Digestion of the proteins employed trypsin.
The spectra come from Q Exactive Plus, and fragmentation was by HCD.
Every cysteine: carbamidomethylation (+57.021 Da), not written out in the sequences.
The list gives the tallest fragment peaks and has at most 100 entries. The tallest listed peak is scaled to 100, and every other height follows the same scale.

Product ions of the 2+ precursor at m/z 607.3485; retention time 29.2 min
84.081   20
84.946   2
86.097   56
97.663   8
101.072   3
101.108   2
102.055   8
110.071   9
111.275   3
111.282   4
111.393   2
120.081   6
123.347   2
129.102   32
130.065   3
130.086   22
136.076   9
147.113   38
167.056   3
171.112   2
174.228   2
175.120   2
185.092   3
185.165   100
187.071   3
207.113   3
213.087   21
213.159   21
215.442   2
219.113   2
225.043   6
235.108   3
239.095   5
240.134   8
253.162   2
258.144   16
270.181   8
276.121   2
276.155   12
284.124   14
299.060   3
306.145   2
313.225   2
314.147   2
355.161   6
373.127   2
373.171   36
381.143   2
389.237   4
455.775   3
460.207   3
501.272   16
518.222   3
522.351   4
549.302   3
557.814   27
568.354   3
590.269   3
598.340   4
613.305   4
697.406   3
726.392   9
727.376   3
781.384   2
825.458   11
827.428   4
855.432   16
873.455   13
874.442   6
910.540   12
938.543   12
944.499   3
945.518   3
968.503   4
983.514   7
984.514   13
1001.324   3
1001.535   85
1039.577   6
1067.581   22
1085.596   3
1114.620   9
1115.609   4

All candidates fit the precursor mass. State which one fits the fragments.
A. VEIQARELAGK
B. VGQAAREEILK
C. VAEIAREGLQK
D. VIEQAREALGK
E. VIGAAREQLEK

Choose E, VIGAAREQLEK. A count of matched b and y ions gives 5 for A, 4 for B, 5 for C, 8 for D and 13 for E.

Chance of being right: 99%
Identified fragments: 84.081 imm K-NH3; 86.097 imm L/I; 101.072 imm Q; 101.108 imm K; 102.055 imm E; 129.102 y1-H2O; 130.086 y1-NH3; 147.113 y1; 171.112 int IG; 185.165 a2; 213.159 b2; 258.144 y2-H2O; 270.181 b3; 276.155 y2; 389.237 y3; 501.272 y9^2; 549.302 y10-NH3^2; 557.814 y10^2; 568.354 b6; 598.340 p-H2O^2; 825.458 b8; 910.540 a9; 938.543 b9; 984.514 y9-NH3; 1001.535 y9; 1067.581 b10; 1114.620 y10